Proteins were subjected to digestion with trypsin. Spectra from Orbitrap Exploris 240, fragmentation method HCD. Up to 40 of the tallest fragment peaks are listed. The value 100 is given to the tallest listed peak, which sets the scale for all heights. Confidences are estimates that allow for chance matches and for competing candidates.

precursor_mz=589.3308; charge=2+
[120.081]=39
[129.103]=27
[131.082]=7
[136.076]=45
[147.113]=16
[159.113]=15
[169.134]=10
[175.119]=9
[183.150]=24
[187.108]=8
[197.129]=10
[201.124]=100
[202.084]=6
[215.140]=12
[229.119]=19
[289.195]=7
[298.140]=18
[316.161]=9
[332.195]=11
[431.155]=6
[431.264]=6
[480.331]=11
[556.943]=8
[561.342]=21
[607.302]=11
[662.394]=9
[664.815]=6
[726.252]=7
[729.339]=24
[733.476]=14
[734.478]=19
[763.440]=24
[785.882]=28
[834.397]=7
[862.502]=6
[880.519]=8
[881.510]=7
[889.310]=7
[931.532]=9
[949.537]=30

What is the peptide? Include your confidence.
DISVTTPFAVK, probability 99%

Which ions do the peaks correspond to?
201.124,a2
120.081,immonium F
949.537,y9
129.103,y1-H2O
763.440,y7
561.342,y5
229.119,b2
298.140,b3-H2O
147.113,y1
159.113,int(SV-CO)
662.394,y6
931.532,y9-H2O
187.108,int(SV)
862.502,y8
Apparently also in the isolation window: LRPIPVGVSADLLVGQK [z=3] - y3 332.195, y4 431.264, b4 480.331, b7 733.476